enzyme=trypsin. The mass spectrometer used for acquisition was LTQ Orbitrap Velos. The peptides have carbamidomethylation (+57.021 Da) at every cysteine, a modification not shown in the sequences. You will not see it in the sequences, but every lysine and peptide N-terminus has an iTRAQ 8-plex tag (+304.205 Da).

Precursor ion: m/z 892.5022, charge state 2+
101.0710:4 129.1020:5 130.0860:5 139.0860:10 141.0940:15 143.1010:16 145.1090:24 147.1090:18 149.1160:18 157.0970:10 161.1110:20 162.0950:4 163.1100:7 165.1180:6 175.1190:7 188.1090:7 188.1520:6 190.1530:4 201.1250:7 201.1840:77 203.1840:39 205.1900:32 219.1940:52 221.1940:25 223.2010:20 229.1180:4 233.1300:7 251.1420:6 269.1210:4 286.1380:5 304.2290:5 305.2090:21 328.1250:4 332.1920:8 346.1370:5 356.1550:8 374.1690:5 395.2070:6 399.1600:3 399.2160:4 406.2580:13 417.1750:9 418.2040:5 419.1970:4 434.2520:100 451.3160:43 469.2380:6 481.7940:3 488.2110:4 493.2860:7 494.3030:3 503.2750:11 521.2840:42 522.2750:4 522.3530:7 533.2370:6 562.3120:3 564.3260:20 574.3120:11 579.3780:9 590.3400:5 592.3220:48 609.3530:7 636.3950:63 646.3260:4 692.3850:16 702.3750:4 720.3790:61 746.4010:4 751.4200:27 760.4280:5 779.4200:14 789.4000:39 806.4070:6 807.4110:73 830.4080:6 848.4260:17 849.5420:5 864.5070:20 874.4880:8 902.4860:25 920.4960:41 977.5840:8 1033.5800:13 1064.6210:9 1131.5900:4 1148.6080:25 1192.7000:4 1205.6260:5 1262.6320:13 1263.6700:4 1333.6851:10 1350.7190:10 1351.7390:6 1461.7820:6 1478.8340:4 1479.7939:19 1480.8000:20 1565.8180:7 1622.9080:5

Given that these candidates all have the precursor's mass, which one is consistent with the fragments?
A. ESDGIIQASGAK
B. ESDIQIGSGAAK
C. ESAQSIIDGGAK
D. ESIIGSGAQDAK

C

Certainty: almost certain, 99%
Interpreted peaks:
* 101.0710 = Q immonium
* 229.1180 = int(ID)
* 286.1380 = int(IDG)
* 305.2090 = intact tag
* 406.2580 = a(1)
* 434.2520 = b(1)
* 451.3160 = y(1)
* 493.2860 = a(2)
* 503.2750 = b(2)-18
* 521.2840 = b(2)
* 522.3530 = y(2)
* 564.3260 = a(3)
* 574.3120 = b(3)-18
* 579.3780 = y(3)
* 592.3220 = b(3)
* 636.3950 = y(4)
* 692.3850 = a(4)
* 702.3750 = b(4)-18
* 720.3790 = b(4)
* 751.4200 = y(5)
* 779.4200 = a(5)
* 789.4000 = b(5)-18
* 807.4110 = b(5)
* 864.5070 = y(6)
* 902.4860 = b(6)-18
* 920.4960 = b(6)
* 977.5840 = y(7)
* 1033.5800 = b(7)
* 1064.6210 = y(8)
* 1148.6080 = b(8)
* 1205.6260 = b(9)
* 1333.6851 = b(11)